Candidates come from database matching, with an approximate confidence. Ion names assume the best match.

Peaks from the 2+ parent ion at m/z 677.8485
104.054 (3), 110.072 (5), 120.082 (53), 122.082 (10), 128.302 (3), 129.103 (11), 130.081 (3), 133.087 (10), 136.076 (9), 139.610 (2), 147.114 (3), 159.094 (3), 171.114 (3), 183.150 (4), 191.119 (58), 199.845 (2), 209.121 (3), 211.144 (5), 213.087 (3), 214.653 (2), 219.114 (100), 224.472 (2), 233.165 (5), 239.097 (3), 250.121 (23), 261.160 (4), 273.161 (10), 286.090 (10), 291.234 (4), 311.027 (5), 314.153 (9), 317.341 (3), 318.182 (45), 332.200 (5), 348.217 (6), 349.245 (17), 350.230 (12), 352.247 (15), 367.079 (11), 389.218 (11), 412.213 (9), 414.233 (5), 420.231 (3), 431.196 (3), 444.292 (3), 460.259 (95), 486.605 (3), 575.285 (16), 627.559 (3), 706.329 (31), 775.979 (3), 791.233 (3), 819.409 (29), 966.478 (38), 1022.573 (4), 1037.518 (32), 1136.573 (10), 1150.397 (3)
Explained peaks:
147.114: y1
250.121: y2
460.259: y4
575.285: y5
706.329: y6
819.409: y7
966.478: y8
1037.518: y9
1136.573: y10
219.114: b2
318.182: b3
389.218: b4
129.103: y1-H2O
191.119: a2
171.114: int(VA)
183.150: int(PI-CO)
211.144: int(PI)
213.087: int(DP)
233.165: int(FI-CO)
261.160: int(FI)
314.153: int(PIC)
332.200: int(AFI)
104.054: imm(M)
120.082: imm(F)
Best match: AFVAFIMDPICK
Confidence: 0.99
Other contenders: n/a
Mods: none
Elemental formula: C64H99N13O15S2
Calculated mass: 1353.6825 Da
Matched intensity: 76%
Observed mass: 1353.682 Da
Order not shown by the fragments: A1-F2, P9-I10

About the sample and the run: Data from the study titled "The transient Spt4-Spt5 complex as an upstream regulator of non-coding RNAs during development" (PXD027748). This one is from Paramecium tetraurelia. The proteins were cleaved with trypsin. Analysis was carried out on Q Exactive.